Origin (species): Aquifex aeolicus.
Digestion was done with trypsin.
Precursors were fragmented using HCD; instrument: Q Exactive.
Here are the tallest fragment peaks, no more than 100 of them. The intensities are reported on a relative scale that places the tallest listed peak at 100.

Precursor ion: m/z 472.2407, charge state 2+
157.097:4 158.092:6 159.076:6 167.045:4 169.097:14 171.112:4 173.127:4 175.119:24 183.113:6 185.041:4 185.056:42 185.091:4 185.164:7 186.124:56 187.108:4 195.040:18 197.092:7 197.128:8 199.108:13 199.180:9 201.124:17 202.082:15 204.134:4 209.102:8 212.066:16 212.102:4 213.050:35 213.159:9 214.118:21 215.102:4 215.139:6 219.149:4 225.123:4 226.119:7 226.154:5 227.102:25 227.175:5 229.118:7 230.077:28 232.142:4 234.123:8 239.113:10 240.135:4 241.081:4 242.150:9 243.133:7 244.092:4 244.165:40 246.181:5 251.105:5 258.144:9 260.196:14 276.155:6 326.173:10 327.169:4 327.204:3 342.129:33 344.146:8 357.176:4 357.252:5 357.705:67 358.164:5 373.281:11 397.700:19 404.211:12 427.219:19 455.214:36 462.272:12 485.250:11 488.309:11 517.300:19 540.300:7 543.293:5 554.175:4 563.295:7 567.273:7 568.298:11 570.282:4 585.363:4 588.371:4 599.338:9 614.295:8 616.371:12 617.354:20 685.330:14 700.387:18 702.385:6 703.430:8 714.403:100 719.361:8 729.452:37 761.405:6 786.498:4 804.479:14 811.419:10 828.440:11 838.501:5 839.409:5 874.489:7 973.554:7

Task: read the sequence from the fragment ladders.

The precursor has m/z 472.2407 and charge 2+, which gives a neutral mass of 942.467 Da.

Series: y; read from: C-terminus; start: water plus a proton (19.018):
y2 260.196: +241.178 = perhaps K + L/I (order unknown)
y3 373.281: +113.085 = L/I
y4 488.309: +115.028 = D
y5 617.354: +129.045 = E
y6 714.403: +97.049 = P
y7 828.440: +114.037 = N
Beyond the last y ion, up to the whole peptide (MH+): 115.03 = D

What the steps support is DNPEDL(241.178 Da); they leave the rest open. Each L may be isoleucine.

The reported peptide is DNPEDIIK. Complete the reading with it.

241.178 Da is IK, whose residues add up to 241.179.
Its calculated mass is 942.466 Da, and the precursor gives 942.467.

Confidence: firm
Peak labels: 714.403: y6 | 357.705: y6(2+) | 455.214: PEDI internal | 213.050: b2-NH3 | 342.129: PED internal | 230.077: b2 | 617.354: y5 | 212.066: b2-H2O | 202.082: a2 | 260.196: y2 | 488.309: y4 | 828.440: y7 | 568.298: PEDII internal | 373.281: y3 | 811.419: y7-NH3 | 599.338: y5-H2O | 358.164: EDI internal | 554.175: b5-NH3